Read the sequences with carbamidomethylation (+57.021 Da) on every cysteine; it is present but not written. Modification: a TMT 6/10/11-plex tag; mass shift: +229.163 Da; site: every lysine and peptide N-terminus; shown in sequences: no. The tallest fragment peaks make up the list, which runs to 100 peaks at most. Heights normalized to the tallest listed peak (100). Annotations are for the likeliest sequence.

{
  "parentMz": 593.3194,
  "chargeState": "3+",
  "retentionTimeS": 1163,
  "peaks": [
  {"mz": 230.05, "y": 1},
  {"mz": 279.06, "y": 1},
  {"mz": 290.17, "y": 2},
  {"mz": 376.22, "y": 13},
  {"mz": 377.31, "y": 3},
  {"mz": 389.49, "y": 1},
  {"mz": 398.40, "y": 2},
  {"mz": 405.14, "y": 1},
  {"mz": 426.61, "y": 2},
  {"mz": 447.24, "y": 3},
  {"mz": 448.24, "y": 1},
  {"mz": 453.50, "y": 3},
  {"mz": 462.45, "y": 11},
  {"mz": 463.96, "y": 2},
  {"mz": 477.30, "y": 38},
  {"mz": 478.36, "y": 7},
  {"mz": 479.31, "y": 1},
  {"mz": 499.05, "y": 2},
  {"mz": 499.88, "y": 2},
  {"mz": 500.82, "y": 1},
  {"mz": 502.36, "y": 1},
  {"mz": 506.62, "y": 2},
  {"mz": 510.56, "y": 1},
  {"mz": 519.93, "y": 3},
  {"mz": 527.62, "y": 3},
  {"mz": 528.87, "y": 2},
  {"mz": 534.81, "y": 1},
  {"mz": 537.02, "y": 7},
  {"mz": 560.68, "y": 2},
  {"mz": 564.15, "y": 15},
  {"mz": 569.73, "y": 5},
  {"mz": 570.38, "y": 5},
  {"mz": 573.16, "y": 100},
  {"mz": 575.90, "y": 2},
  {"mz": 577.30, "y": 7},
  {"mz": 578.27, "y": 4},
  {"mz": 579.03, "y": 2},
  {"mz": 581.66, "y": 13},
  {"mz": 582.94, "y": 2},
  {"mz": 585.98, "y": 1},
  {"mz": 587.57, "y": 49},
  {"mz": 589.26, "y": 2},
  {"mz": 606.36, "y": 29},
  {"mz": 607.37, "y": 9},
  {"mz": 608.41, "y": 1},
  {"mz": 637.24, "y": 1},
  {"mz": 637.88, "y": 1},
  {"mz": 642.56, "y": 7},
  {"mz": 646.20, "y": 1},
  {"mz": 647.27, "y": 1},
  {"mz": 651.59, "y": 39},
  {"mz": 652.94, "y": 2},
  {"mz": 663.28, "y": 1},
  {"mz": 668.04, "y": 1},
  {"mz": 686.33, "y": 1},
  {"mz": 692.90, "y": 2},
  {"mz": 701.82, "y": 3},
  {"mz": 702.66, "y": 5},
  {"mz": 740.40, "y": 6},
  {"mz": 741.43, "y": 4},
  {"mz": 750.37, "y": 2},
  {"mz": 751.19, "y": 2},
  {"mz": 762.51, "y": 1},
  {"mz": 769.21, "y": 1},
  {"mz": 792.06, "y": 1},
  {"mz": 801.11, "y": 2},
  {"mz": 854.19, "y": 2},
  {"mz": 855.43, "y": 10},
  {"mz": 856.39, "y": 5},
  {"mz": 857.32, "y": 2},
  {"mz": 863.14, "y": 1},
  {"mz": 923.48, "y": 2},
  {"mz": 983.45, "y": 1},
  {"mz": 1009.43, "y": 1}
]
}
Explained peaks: 376.22 [y1 +K] | 477.30 [y2 +T] | 606.36 [y3 +E] | 462.45 [y6^2 +AT(-h2o)Y] | 519.93 [y7^2 +D] | 577.30 [b3 +YAL] | 740.40 [b4 +Y] | 855.43 [b5 +D] | 463.96 [b6^2 +A] | 651.59 [b9^2 +T(-h2o)YE] | 701.82 [b10^2 +T] | 587.57 [precursor-H2O^3] | 377.31 [y1+i] | 478.36 [y2+i] | 607.37 [y3+i] | 741.43 [b4+i] | 856.39 [b5+i]
Top candidate: YALYDAT(-h2o)YETK
P(correct): 0.85
Other possibilities: something else, 0.15
Formula: C78[13C]8H126N14[15N]2O24 | Theoretical neutral mass: 1776.9340 Da | Share of listed intensity explained: 50% | Cleavages seen: 7 of 10 | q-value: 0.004 | Order not shown by the fragments: Y1-L3, T7-Y8

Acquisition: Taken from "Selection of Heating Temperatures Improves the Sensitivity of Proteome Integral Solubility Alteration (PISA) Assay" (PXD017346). The sample comes from Homo sapiens. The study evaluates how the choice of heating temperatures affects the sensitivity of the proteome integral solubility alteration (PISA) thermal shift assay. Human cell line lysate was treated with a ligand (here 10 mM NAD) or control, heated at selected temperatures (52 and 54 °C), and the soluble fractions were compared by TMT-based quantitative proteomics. Sample details: material: cell line lysate. Enzyme used for proteolysis: trypsin. The instrument was Orbitrap Fusion, and the fragmentation method was CID. Expect fragment mass errors of up to 0.5 m/z.